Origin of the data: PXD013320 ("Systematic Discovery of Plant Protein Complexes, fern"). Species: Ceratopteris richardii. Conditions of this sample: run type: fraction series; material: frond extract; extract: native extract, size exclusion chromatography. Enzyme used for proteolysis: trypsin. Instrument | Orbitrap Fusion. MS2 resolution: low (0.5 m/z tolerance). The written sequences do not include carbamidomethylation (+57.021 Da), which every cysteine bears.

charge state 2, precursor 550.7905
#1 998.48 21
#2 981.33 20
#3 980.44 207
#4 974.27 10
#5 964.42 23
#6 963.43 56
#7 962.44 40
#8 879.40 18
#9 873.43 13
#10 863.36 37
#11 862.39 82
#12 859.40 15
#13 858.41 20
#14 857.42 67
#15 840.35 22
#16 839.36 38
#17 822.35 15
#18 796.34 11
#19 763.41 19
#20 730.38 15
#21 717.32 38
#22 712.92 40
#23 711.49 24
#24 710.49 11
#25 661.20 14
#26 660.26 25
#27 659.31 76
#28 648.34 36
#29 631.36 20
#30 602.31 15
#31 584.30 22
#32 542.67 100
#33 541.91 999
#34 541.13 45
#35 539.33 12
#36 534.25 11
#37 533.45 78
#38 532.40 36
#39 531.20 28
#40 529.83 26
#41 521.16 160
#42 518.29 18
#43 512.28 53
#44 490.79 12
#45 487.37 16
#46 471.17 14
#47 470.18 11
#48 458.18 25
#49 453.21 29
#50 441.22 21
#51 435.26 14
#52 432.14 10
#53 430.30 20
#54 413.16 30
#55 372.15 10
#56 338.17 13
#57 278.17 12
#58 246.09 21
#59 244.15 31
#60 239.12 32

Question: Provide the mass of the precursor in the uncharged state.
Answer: 1099.566 Da, which is the difference m/z − 1.00728 multiplied by 2.

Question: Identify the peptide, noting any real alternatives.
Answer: HTVDGSFLPK
Conf.: confident

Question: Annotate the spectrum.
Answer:
541.91	p-H2O 2+
862.39	y8
857.42	b8
963.43	y9
839.36	b8-H2O
863.36	y8 M+1
648.34	y6
239.12	b2
244.15	y2
453.21	b4
964.42	y9 M+1
840.35	b8-H2O M+1
631.36	y6-NH3
858.41	b8 M+1

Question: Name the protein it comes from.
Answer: Protein disulfide-isomerase (KP509_04G023900, A0A8T2UR69), residues 196 to 205; it is shared, with other genes numbering 1.

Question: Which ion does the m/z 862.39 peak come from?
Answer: The ion y8 accounts for m/z 862.39: the last 8 residues (VDGSFLPK), charge 1+.

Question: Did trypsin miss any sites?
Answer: Count: 0.

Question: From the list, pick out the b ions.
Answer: b2, b4 and b8.